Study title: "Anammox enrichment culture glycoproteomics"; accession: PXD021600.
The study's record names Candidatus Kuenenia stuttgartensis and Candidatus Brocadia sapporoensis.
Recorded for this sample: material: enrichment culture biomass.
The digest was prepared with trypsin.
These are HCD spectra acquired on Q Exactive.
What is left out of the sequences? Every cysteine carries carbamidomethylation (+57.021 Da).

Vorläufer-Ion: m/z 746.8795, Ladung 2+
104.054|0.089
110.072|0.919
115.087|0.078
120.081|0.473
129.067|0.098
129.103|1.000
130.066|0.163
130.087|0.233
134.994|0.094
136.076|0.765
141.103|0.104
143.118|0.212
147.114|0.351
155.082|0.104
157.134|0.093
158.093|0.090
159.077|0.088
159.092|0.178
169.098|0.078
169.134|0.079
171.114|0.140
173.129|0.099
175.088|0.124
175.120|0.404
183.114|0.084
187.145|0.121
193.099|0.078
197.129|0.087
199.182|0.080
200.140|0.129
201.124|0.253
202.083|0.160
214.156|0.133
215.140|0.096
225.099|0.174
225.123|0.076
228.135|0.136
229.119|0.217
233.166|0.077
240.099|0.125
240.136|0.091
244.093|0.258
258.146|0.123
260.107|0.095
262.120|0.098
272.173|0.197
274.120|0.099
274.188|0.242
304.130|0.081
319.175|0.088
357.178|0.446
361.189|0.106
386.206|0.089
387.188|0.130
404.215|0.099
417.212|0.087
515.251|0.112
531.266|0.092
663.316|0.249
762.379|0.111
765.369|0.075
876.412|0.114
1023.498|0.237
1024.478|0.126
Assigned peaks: 104.054 imm M, 120.081 imm F, 129.103 y1-H2O, 130.087 y1-NH3, 147.114 y1, 201.124 a2, 229.119 b2, 258.146 y2-H2O, 357.178 b3, 361.189 FNV internal, 386.206 y3-H2O, 387.188 y3-NH3, 404.215 y3, 515.251 y4-NH3, 663.316 y5, 762.379 y6, 1023.498 y8
Peptide call: IDQIFNVMQQEK (prob. 99%)
Elemental formula: C65H105N17O21S
Precursor mass error: +3.5 ppm
Taxon: Kuenenia stuttgartiensis
Order not fixed by the main ion series: I1-D2, F5-N6, M8-Q9, Q10-E11